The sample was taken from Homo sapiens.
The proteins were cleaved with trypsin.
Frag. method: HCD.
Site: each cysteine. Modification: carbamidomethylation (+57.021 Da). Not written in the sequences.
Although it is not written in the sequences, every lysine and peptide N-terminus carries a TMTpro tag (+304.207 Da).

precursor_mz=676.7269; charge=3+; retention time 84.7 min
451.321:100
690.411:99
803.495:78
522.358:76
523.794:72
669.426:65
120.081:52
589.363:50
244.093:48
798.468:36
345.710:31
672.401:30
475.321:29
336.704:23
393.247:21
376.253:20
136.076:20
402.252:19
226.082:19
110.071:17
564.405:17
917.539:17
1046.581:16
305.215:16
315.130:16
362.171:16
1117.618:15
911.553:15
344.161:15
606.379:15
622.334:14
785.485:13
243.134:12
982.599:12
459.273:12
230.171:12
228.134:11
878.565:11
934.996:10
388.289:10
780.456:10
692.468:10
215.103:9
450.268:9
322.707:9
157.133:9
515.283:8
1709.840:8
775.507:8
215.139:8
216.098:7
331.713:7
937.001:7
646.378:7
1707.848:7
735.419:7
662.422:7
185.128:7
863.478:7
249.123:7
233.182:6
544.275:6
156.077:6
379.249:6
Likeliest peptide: AVNTLNEALEFAK
ID confidence: near certain, 99%
Runners-up: nothing close
Modified residues: only the fixed ones | Elemental formula: C79[13C]14H152N18[15N]4O27 | Calculated monoisotopic mass: 2027.1548 Da | Matched intensity: 65% | Bonds covered: 12 of 12 | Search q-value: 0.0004 | Protein: Carbamoyl-phosphate synthase [ammonia], mitochondrial (CPS1, P31327) | Taxon: Homo sapiens | Residues the ladder does not order: none
Annotated peaks: y1 451.321, b4 690.411, b5 803.495, y2 522.358, y3 669.426, imm(F) 120.081, b3 589.363, internal-NE 244.093, y4 798.468, b4-H2O 672.401, b2 475.321, b1 376.253, internal-NE-H2O 226.082, b6 917.539, b7 1046.581, intact tag 305.215, internal-NEA 315.130, b8 1117.618, y5 911.553, b5-H2O 785.485, internal-LE 243.134, y6 982.599, internal-LN 228.134, y4-H2O 780.456, internal-AL-CO 157.133, internal-TL 215.139, internal-NT 216.098, internal-AL 185.128